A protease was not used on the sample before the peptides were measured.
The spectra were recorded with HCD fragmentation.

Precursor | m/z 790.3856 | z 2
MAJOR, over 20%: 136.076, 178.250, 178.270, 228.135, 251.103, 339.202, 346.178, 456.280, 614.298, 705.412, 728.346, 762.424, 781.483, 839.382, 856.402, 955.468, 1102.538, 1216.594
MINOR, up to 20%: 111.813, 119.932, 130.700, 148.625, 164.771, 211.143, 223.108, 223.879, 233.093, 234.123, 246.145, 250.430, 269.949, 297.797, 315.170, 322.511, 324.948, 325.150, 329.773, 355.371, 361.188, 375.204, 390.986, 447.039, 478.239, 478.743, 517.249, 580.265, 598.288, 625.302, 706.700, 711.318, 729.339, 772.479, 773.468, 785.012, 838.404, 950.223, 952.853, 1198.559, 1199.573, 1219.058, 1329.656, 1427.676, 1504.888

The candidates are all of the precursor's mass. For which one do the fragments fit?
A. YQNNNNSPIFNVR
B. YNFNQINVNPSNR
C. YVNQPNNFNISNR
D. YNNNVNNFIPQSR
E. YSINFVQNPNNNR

E

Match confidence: secure, 99%
Marked peaks: y4 = 517.25; y5 +P = 614.30; y6 +N = 728.35; y7 +Q = 856.40; y8 +V = 955.47; y9 +F = 1102.54; y10 +N = 1216.59; y11 +I = 1329.66; b2 +YS = 251.10; b4 +IN = 478.24; b5 +F = 625.30; y6-NH3 = 711.32; y7-NH3 = 839.38; y10-NH3 = 1199.57; b2-H2O = 233.09; b3-H2O = 346.18; a2 = 223.11; int IN = 228.14; int NFV = 361.19; int INF = 375.20; imm Y = 136.08